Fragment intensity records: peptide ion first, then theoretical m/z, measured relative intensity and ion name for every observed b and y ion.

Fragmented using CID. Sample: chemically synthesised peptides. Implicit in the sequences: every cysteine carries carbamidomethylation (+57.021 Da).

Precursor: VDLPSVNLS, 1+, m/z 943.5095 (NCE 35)
[425.24,10] "b4+"
[512.27,50] "b5+"
[611.34,280] "b6+"
[616.33,839] "y6+"
[725.38,220] "b7+"
[729.41,270] "y7+"
[838.47,999] "b8+"

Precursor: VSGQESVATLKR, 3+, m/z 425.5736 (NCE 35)
[187.11,100] "b2+"
[387.75,30] "y7++"
[416.30,20] "y3+"
[452.27,40] "y8++"
[516.30,40] "y9++"
[517.35,20] "y4+"
[544.81,639] "y10++"
[588.38,999] "y5+"

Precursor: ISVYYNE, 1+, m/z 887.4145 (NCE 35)
[262.10,53] "y2+"
[300.19,21] "b3+"
[425.17,500] "y3+"
[463.26,202] "b4+"
[588.23,999] "y4+"
[626.32,648] "b5+"
[687.30,436] "y5+"
[740.36,776] "b6+"
[774.33,96] "y6+"

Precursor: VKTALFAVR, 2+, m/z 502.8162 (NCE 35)
[175.12,50] "y1+"
[200.63,10] "b4++"
[228.17,220] "b2+"
[274.19,30] "y2+"
[303.19,10] "y5++"
[329.22,80] "b3+"
[345.22,50] "y3+"
[389.23,30] "y7++"
[400.26,50] "b4+"
[453.28,280] "y8++"
[492.29,140] "y4+"
[513.34,40] "b5+"
[605.38,120] "y5+"
[660.41,40] "b6+"
[676.41,240] "y6+"
[731.45,20] "b7+"
[777.46,999] "y7+"
[830.51,40] "b8+"
[905.56,20] "y8+"

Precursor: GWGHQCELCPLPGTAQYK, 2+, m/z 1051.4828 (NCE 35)
[438.23,50] "y3+"
[509.27,40] "y4+"
[566.25,70] "b5+"
[610.32,40] "y5+"
[667.34,40] "y6+"
[726.28,40] "b6+"
[746.83,90] "b13++"
[764.39,999] "y7+"
[832.87,50] "b15++"
[855.32,90] "b7+"
[877.48,50] "y8+"
[896.90,30] "b16++"
[901.42,130] "y15++"
[929.93,220] "y16++"
[968.40,310] "b8+"
[974.53,539] "y9+"
[978.43,90] "b17++"
[1128.43,500] "b9+"
[1134.56,280] "y10+"
[1225.49,20] "b10+"
[1247.65,130] "y11+"
[1338.57,849] "b11+"
[1376.69,70] "y12+"
[1435.62,30] "b12+"
[1492.65,20] "b13+"
[1536.72,160] "y13+"
[1593.69,50] "b14+"
[1664.78,100] "y14+"
[1792.79,20] "b16+"

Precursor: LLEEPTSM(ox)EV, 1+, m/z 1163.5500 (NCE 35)
[394.16,20] "y3+"
[481.20,20] "y4+"
[485.26,20] "b4+"
[582.31,10] "b5+"
[679.30,999] "y6+"
[683.36,60] "b6+"
[770.39,120] "b7+"
[808.34,110] "y7+"
[917.43,200] "b8+"
[937.38,60] "y8+"
[1046.47,300] "b9+"
[1050.47,10] "y9+"

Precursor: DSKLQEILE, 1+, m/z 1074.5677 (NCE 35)
[444.25,60] "b4+"
[572.30,80] "b5+"
[631.33,40] "y5+"
[701.35,180] "b6+"
[744.41,40] "y6+"
[814.43,749] "b7+"
[872.51,90] "y7+"
[927.51,999] "b8+"
[959.54,290] "y8+"

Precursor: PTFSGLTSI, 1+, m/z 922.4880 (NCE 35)
[320.18,18] "y3+"
[346.18,53] "b3+"
[433.27,175] "y4+"
[490.29,140] "y5+"
[577.32,175] "y6+"
[603.31,999] "b6+"
[704.36,736] "b7+"
[724.39,280] "y7+"
[791.39,841] "b8+"
[825.44,35] "y8+"

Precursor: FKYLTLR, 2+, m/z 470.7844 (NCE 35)
[175.12,10] "y1+"
[276.17,270] "b2+"
[276.66,30] "b4++"
[389.25,80] "y3+"
[397.25,100] "y6++"
[439.23,90] "b3+"
[502.33,170] "y4+"
[552.32,30] "b4+"
[665.40,999] "y5+"
[766.45,10] "b6+"